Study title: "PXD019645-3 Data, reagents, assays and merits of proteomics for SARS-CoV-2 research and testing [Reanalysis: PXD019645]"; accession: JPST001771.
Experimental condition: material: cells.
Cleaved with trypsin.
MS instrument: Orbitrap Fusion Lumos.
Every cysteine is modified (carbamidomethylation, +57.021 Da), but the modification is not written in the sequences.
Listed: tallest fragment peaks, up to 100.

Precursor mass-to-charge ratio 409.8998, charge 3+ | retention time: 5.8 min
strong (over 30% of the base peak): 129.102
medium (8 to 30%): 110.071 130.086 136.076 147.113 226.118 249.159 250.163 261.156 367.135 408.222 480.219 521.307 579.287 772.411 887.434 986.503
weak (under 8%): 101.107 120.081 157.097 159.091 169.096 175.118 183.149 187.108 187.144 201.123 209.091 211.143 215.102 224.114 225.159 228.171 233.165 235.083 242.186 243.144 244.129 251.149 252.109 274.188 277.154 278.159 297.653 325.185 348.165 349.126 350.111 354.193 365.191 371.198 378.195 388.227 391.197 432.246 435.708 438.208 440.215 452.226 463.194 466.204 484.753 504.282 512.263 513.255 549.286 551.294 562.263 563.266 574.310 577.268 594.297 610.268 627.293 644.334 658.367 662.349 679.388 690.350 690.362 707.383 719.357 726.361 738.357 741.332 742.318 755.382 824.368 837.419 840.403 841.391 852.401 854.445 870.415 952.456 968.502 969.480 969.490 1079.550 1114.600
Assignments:
* 147.113 = y1 +K
* 261.156 = y2 +N
* 408.222 = y3 +F
* 521.307 = y4 +L
* 658.367 = y5 +H
* 772.411 = y6 +N
* 887.434 = y7 +D
* 986.503 = y8 +V
* 1114.600 = y9 +K
* 242.186 = b2 +IK
* 707.383 = b6
* 354.193 = b6^2
* 129.102 = y1-H2O
* 130.086 = y1-NH3
* 243.144 = y2-H2O
* 244.129 = y2-NH3
* 391.197 = y3-NH3
* 504.282 = y4-NH3
* 755.382 = y6-NH3
* 378.195 = y6-NH3^2
* 870.415 = y7-NH3
* 435.708 = y7-NH3^2
* 968.502 = y8-H2O
* 969.480 = y8-NH3
* 484.753 = y8-H2O^2
* 549.286 = y9-NH3^2
* 225.159 = b2-NH3
* 277.154 = b5-NH3^2
* 690.362 = b6-NH3
* 679.388 = a6
* 365.191 = internal NHL
* 367.135 = internal DNH
* 466.204 = internal VDNH
* 480.219 = internal DNHL
* 512.263 = internal NHLF
* 101.107 = imm K
* 110.071 = imm H
* 120.081 = imm F
Interpretation: IKVDNHLFNK (0.99)
Error: +0.3 ppm
Intensity explained: 60%
Bond coverage: 9 of 9
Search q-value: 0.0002
Order taken from the database: none